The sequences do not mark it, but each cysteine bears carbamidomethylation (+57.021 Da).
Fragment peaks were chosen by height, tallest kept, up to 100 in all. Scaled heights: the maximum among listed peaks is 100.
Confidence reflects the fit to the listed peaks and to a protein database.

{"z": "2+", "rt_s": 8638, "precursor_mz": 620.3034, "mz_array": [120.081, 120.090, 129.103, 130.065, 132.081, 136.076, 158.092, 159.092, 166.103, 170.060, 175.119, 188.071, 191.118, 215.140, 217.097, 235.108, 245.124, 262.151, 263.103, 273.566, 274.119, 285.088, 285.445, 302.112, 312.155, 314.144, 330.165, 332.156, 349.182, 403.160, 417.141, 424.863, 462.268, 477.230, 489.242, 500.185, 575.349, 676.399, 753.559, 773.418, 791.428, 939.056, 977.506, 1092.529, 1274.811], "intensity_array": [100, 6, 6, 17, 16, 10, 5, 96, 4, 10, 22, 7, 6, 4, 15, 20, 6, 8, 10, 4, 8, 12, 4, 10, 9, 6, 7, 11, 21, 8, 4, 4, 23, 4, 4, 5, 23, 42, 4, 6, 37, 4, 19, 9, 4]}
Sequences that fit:
1. FDWDTLISSR (prob. 99%)
Modifications: none
Molecular formula: C56H82N14O18
Protein match: Glutathione reductase (gor, B4EZ75)
Stretches of unproven order: none
Fragment matches:
175.119 → y1
262.151 → y2
349.182 → y3
462.268 → y4
575.349 → y5
676.399 → y6
791.428 → y7
977.506 → y8
1092.529 → y9
263.103 → b2
158.092 → y1-NH3
245.124 → y2-NH3
332.156 → y3-NH3
773.418 → y7-H2O
235.108 → a2
215.140 → int. TL
274.119 → int. DW-CO
302.112 → int. DW
312.155 → int. DTL-H2O
330.165 → int. DTL
403.160 → int. WDT
417.141 → int. DWD
120.081 → imm(F)
159.092 → imm(W)

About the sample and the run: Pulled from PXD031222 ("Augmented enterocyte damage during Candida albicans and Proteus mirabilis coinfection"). The study's record names Candida albicans and Proteus mirabilis HI4320. Sample conditions: strain: HI4320; medium: KBM cell culture medium; treatment: none (unconditioned medium); time: 5 h. The digest was prepared with trypsin. Analysis was carried out on Q Exactive HF.